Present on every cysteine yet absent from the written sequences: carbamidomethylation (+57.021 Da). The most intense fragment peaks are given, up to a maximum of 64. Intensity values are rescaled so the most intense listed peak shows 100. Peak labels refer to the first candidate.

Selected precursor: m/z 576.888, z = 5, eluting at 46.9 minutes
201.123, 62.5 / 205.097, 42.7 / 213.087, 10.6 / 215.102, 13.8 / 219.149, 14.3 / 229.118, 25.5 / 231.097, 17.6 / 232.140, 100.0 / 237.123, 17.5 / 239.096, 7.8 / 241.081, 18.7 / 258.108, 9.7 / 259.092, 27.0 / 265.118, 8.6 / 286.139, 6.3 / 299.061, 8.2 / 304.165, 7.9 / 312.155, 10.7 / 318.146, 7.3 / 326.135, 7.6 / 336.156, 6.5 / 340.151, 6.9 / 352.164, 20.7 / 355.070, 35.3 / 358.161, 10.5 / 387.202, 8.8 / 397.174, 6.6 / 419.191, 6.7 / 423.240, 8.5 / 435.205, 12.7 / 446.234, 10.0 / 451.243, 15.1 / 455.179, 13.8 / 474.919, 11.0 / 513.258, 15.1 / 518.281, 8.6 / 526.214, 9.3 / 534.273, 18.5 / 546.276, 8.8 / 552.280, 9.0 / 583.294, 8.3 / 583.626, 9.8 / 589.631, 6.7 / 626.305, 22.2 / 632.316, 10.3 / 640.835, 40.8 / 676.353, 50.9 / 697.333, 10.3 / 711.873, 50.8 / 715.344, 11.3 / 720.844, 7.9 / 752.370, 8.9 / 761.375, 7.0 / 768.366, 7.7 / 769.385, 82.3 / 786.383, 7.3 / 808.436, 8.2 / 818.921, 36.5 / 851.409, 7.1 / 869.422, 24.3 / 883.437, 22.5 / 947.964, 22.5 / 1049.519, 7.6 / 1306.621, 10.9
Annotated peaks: 201.123 (int(VT)), 205.097 (b2), 215.102 (int(VD)), 229.118 (int(VE)), 231.097 (int(EE-CO)), 232.140 (y2), 237.123 (int(TY-CO)), 241.081 (int(EE-H2O)), 258.108 (int(DAA)), 259.092 (int(EE)), 265.118 (int(TY)), 286.139 (int(VDA)), 304.165 (int(GFV)), 318.146 (int(TYA-H2O)), 336.156 (int(TYA)), 340.151 (int(VEE-H2O)), 352.164 (b3), 358.161 (int(VEE)), 446.234 (y4), 474.919 (y13³⁺), 513.258 (y14³⁺), 534.273 (b5-H2O), 546.276 (y15³⁺), 552.280 (b5), 632.316 (y17³⁺), 640.835 (y11²⁺), 676.353 (y12²⁺), 697.333 (b6-H2O), 711.873 (y13²⁺), 715.344 (b6), 768.366 (b7-H2O), 769.385 (y14²⁺), 786.383 (b7), 808.436 (y7), 818.921 (y15²⁺), 869.422 (b8-H2O), 883.437 (y16²⁺), 947.964 (y17²⁺)
Proposed peptide: FGFVTYATVEEVDAAMNARPHKVDGR (0.99)
Modifications: none
Chemical formula: C127H194N36O39S
Bond coverage: 15 of 25
Peptide ends: one end was not made by the enzyme

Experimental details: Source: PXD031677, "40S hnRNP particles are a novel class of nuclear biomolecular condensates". Organism(s): Homo sapiens. For digestion, trypsin was used.